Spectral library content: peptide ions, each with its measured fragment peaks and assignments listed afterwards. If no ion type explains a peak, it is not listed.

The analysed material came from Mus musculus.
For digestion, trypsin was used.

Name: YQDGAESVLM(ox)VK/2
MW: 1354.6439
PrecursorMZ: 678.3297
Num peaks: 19
101.0714 7 imm Q
102.0553 5 imm E
129.1022 33 y1-H2O
130.0864 5 y1-NH3
136.0756 100 imm Y
147.1126 11 y1
244.0928 9 internal QD
275.1029 9 b2-NH3
292.1289 19 b2
393.2167 8 y3
407.1551 6 b3
506.3012 10 y4
587.7931 6 y11-H2O++
692.4033 10 y6
821.4450 8 y7
885.5075 7 y9-CH4SO
949.5004 9 y9
1000.5305 20 y10-CH4SO
1064.5280 23 y10
Assignment confidence: confident

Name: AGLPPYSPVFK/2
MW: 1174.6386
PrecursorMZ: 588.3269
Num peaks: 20
120.0809 18 imm F
129.1024 17 y1-H2O
130.0862 7 y1-NH3
136.0755 10 imm Y
147.1128 17 y1
197.1280 5 internal PV
233.1277 4 internal PY-CO
242.1492 5 b3
261.1229 3 internal PY
294.1808 12 y2
419.2286 36 y7++
445.2075 7 internal PPYS
467.7546 100 y8++
490.3025 13 y4
577.3370 8 y5
641.3291 15 internal PPYSPV
691.3451 3 internal PYSPVF
740.3955 12 y6
837.4501 48 y7
934.5016 35 y8
Assignment confidence: confident